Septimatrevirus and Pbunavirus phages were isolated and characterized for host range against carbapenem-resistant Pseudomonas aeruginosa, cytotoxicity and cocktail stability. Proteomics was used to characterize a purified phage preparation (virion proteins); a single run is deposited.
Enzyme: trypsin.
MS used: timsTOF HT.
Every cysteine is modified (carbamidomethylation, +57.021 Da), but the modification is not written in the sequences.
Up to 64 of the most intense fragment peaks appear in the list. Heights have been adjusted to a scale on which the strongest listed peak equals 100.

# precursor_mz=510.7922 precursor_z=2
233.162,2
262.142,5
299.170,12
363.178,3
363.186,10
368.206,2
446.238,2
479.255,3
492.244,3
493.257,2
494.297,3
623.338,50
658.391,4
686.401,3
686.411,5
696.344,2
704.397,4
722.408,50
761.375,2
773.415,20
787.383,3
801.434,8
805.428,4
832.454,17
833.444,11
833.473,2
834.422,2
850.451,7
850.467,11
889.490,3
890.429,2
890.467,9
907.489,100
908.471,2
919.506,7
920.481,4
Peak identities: 262.142 -> y(2) +DK; 363.186 -> y(3) +T; 623.338 -> y(5) +LF; 722.408 -> y(6) +V; 850.467 -> y(7) +Q; 907.489 -> y(8) +G; 299.170 -> b(3) +LGQ; 658.391 -> b(6) +VLF; 492.244 -> y(4)-H2O; 704.397 -> y(6)-H2O; 832.454 -> y(7)-H2O; 833.444 -> y(7)-NH3; 890.467 -> y(8)-NH3; 494.297 -> b(5)-NH3
Ranking:
* LGQVLFTDK, almost certain, 99%
Mods: none | Formula: C47H77N11O14 | Precursor mass error: +4.6 ppm | Share of listed intensity explained: 76% | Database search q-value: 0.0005 | Observed mass: 1019.570 Da